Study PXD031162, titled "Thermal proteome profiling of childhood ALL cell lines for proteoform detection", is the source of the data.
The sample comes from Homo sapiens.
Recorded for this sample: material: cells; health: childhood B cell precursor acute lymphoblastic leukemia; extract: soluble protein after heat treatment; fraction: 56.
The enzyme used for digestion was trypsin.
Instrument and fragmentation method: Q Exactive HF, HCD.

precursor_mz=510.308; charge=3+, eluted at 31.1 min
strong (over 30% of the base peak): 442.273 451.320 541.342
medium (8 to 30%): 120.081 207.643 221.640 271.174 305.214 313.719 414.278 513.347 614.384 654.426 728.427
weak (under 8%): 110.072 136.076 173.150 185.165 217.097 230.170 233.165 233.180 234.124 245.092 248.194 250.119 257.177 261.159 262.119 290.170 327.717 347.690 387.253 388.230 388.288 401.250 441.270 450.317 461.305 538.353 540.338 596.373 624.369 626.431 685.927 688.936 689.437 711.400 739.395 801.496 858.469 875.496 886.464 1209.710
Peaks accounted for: b1 442.27 | b2 541.34 | y1 451.32 | imm. F 120.08 | b1(2+) 221.64 | b2(2+) 271.17 | y2 614.38 | a1 414.28 | y3 728.43 | cleaved tag 305.21 | b3 654.43 | a2 513.35 | y4 875.50 | imm. Y 136.08 | b3(2+) 327.72 | imm. H 110.07 | y3-NH3 711.40 | FN internal 262.12 | y4-NH3 858.47 | IF-CO internal 233.17 | a3 626.43 | b4(2+) 401.25 | FN-CO internal 234.12 | IF internal 261.16 | b4 801.50 | y2-H2O 596.37
Sequence: (tmtpro)-HVIFNYK(tmtpro) - 0.99
Bond coverage: 6 of 6
Neutral mass: 1527.902 Da
Peptide ends: one end was not made by the enzyme
Order not fixed by the main ion series: none